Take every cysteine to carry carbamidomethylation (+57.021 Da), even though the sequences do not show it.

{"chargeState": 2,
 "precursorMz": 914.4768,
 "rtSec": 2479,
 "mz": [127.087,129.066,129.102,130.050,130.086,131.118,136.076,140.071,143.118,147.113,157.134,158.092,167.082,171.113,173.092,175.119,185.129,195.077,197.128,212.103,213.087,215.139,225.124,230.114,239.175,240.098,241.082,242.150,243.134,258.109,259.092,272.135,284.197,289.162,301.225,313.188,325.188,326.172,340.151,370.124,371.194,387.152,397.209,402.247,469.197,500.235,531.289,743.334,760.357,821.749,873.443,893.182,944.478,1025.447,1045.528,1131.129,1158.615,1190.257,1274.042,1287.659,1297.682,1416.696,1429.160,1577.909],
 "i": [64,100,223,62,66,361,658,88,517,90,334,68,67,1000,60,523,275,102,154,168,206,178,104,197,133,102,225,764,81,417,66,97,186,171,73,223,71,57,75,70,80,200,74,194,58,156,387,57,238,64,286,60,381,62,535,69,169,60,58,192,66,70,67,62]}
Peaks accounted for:
175.119	y1 +R
289.162	y2 +N
402.247	y3 +L
531.289	y4 +E
760.357	y6 +ND
873.443	y7 +L
944.478	y8 +A
1045.528	y9 +T
1158.615	y10 +I
1287.659	y11 +E
1416.696	y12 +E
171.113	b2 +VA
284.197	b3 +I
158.092	y1-NH3
272.135	y2-NH3
743.334	y6-NH3
143.118	a2
157.134	internal AI-CO
173.092	internal TA
185.129	internal AI
197.128	internal IT-H2O
215.139	internal IT
225.124	internal EI-H2O
230.114	internal QE-CO
240.098	internal QE-H2O
241.082	internal EE-H2O
242.150	internal IQ
243.134	internal EI
258.109	internal QE
259.092	internal EE
313.188	internal AIQ
371.194	internal IQE
387.152	internal QEE
500.235	internal IQEE
Suggested sequence: VAIQEEITALNDELNR
Confidence: 0.99
Runners-up: -
Modifications: none; Calculated mass: 1826.9374 Da; Backbone bonds with an ion: 13 of 15; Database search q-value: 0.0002; Observed mass: 1826.939 Da; Order taken from the database: V1-A2, N11-D12

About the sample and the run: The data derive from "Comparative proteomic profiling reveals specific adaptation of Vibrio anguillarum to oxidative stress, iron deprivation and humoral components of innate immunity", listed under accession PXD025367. Species: Vibrio anguillarum. Enzyme: trypsin. Setup: Q Exactive, HCD.